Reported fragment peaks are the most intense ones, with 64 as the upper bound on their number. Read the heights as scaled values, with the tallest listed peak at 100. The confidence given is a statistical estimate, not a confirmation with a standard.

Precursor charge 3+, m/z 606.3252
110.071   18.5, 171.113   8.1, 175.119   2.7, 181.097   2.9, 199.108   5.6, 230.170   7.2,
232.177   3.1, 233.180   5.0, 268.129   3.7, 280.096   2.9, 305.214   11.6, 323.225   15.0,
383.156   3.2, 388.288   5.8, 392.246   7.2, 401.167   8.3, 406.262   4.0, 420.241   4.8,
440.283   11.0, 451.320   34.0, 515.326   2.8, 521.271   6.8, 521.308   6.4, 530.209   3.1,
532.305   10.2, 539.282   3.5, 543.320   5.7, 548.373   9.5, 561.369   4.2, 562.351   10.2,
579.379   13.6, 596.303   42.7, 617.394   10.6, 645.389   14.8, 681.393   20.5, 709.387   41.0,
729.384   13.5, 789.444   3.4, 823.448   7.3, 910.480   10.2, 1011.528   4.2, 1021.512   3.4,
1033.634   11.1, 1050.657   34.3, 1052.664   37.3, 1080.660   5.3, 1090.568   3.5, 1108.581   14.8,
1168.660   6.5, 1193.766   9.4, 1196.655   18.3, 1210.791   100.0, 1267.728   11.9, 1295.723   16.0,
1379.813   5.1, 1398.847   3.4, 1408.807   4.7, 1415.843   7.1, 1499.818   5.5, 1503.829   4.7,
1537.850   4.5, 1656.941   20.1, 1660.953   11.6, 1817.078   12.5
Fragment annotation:
mz,ion
451.320,y1 +K[TMTpro]
579.379,y2 +Q
823.448,y4 +DE
910.480,y5 +S
1011.528,y6 +T
1108.581,y7 +P
392.246,b1 +[TMTpro]-S
539.282,b2 +M[Oxidation]
596.303,b3 +G
709.387,b4 +L
561.369,y2-H2O
562.351,y2-NH3
1090.568,y7-H2O
521.271,b2-H2O
532.305,b3-CH4SO
645.389,b4-CH4SO
681.393,a4
401.167,internal-PTSD
530.209,internal-PTSDE
305.214,tag ion
Putative peptide: [TMTpro]-SM[Oxidation]GLPTSDEQK[TMTpro] (99%)
Mods: a TMTpro tag on the N-terminus, oxidation on M2 and a TMTpro tag on K11
Elemental formula: C64[13C]14H131N15[15N]4O27S
Calculated mass: 1815.9534 Da
Mass error: +0.2 ppm
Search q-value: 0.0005
Species: Rattus norvegicus
Precursor neutral mass: 1815.954 Da
Stretches of unproven order: D8-E9

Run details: Species sampled: Rattus norvegicus. The sample: material: hippocampus; time: aged (70 weeks old at start); tmt mix: ethanol gavage and water gavage rats; fraction: 1. Protease: trypsin. Instrument | Q Exactive HF.